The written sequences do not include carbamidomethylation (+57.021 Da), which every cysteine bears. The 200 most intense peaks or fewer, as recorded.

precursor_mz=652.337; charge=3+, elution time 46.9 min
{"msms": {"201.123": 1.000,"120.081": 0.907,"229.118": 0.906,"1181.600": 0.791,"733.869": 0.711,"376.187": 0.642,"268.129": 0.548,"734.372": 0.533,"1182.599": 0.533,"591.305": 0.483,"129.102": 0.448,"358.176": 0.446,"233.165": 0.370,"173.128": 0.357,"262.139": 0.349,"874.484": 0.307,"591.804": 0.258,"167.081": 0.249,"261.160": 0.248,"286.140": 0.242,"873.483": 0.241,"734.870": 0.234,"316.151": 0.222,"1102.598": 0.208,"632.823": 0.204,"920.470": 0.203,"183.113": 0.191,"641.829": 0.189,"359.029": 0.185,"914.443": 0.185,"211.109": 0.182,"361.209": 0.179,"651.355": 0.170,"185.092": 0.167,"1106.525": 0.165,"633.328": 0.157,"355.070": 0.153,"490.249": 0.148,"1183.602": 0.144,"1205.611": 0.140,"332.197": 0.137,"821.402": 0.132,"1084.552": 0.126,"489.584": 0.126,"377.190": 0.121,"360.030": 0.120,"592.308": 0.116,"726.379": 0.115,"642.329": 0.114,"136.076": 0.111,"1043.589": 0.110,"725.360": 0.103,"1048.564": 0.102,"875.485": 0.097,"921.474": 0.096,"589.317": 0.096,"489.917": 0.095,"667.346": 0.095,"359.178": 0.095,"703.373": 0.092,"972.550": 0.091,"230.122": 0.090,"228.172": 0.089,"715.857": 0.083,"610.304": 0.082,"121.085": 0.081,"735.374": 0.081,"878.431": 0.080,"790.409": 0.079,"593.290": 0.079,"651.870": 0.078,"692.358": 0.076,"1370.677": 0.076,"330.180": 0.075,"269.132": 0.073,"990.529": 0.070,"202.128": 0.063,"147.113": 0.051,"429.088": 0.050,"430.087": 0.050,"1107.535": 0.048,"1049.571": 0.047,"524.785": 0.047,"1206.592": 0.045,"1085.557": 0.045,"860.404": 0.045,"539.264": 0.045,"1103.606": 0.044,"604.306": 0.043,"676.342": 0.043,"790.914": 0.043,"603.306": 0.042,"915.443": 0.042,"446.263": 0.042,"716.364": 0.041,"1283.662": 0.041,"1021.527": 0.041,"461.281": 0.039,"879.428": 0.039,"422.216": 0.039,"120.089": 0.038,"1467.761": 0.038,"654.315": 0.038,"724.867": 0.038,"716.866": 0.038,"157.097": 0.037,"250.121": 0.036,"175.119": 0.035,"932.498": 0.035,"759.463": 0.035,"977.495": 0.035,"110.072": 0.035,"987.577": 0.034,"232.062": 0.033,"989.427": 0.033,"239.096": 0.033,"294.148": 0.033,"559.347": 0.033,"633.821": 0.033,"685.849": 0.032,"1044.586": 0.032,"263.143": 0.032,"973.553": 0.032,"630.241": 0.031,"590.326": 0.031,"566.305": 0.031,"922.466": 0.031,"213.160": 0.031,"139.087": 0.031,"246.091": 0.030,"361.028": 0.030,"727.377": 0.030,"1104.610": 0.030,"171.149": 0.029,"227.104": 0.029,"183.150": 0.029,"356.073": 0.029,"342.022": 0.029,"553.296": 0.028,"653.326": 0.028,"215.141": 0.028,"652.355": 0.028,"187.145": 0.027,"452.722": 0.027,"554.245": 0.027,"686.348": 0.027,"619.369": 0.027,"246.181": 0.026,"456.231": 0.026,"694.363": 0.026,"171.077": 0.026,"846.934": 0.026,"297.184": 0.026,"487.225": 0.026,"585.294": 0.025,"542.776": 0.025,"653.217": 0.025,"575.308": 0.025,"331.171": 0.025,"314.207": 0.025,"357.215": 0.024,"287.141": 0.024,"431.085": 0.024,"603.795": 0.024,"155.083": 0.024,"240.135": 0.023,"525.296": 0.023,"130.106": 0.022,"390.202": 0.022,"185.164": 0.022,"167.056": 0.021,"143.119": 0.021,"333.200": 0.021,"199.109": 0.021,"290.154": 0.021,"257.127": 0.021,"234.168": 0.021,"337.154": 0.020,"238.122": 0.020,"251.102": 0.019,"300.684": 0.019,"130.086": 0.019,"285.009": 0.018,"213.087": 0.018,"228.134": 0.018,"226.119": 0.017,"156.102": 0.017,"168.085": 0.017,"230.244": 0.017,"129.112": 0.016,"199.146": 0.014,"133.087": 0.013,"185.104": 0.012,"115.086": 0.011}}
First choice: EVFLPSTPGLGMHVEVKD, confident
Modified residues: none | Theoretical neutral mass: 1953.9870 Da | Species: Homo sapiens | Order not shown by the fragments: E1-V2, P5-S6, G9-L10, G11-M12, K17-D18
Assigned peaks: a2 (201.123), immonium F (120.081), b2 (229.118), y11 (1181.600), y14²⁺ (733.869), b3 (376.187), PST-H2O internal (268.129), y14²⁺+i (734.372), y11+i (1182.599), y11²⁺ (591.305), b3-H2O (358.176), FL-CO internal (233.165), y2 (262.139), y11²⁺+i (591.804), PS-H2O internal (167.081), FL internal (261.160), PST internal (286.140), y14²⁺+2i (734.870), y12-H2O²⁺ (632.823), y12²⁺ (641.829), y8 (914.443), b2-H2O (211.109), y3 (361.209), PS internal (185.092), y12-H2O²⁺+i (633.328), y4 (490.249), y11+2i (1183.602), y10 (1084.552), b3+i (377.190), y11²⁺+2i (592.308), y6 (726.379), y12²⁺+i (642.329), y14-NH3²⁺ (725.360), y5 (589.317), GLGM internal (359.178), b2+i (230.122), VK internal (228.172), immonium F+i (121.085), y14²⁺+3i (735.374), y15²⁺ (790.409), PGLGMH internal (593.290), PST-H2O internal+i (269.132), a2+i (202.128), y10+i (1085.557), y13-H2O²⁺ (676.342), y15²⁺+i (790.914), y8+i (915.443), y14-H2O²⁺ (724.867), PS-CO internal (157.097), immonium H (110.072), y2+i (263.143), y6+i (727.377), PSTPGL internal (553.296), PGLGM internal (456.231), y10²⁺ (542.776), EVK internal (357.215), PST internal+i (287.141), PG internal (155.083), TP internal (199.109), FL-CO internal+i (234.168), GLG internal (228.134), PS-H2O internal+i (168.085)

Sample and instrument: Taxonomy: Homo sapiens. The experiment used HCD for fragmentation.